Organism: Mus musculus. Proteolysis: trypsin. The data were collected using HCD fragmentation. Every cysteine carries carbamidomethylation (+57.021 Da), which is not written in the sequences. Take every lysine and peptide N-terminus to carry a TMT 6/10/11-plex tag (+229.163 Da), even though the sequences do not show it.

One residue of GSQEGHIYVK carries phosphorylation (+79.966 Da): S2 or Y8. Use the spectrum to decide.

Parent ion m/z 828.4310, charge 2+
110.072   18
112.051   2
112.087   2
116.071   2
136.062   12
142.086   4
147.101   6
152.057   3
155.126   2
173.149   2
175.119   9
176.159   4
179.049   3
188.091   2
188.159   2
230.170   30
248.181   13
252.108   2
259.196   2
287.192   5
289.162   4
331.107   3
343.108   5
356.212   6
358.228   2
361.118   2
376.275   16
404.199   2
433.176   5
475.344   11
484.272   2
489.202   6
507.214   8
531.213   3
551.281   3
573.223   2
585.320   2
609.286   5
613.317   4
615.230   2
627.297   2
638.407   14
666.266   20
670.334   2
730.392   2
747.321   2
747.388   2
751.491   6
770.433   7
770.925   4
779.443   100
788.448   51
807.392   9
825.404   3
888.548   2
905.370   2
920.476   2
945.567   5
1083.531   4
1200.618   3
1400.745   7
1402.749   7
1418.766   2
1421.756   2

Modified at S2: GS[Phospho]QEGHIYVK. The signal assigned to y3 at 638.407, y4 at 751.491 and y6 at 945.567 is compatible with S2 and not with Y8.

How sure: almost certain, 99%
Peaks accounted for: 376.275 = y1, 475.344 = y2, 638.407 = y3, 751.491 = y4, 888.548 = y5, 945.567 = y6, 287.192 = b1, 905.370 = b6, 356.212 = b2-H3PO4, 484.272 = b3-H3PO4, 613.317 = b4-H3PO4, 670.334 = b5-H3PO4, 807.392 = b6-H3PO4, 404.199 = b6-H3PO4++, 920.476 = b7-H3PO4, 1083.531 = b8-H3PO4, 259.196 = a1, 779.443 = p-H3PO4++, 110.072 = immonium H, 230.170 = whole tag